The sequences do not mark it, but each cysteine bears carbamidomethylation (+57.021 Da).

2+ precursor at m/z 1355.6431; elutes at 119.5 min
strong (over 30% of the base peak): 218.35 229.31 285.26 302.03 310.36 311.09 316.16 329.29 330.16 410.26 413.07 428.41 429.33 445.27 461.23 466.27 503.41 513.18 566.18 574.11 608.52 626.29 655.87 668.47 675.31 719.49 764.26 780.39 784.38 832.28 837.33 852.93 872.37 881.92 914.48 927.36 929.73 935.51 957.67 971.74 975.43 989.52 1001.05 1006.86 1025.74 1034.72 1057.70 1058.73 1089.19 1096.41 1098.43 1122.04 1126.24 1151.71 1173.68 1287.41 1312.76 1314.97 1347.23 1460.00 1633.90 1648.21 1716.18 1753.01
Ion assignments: 310.36 [y2] | 668.47 [y5] | 1057.70 [y8] | 1460.00 [y12] | 329.29 [b3] | 428.41 [b4] | 1058.73 [y8 iso1]
Top hit: INTVESPFAEYSSLDELFQETYK (probable, 90%)
Modifications: none; Formula: C123H180N26O43; Monoisotopic mass: 2709.2698 Da; Error: +0.7 ppm; Bond coverage: 6 of 22; Order taken from the database: I1-T3, E5-Y11, S12-D15, E16-F18, Q19-T21, Y22-K23

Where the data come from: Proteins were cut into peptides with trypsin. Fragmentation: HCD. Fragments were measured at unit resolution, so match them within 0.5 m/z.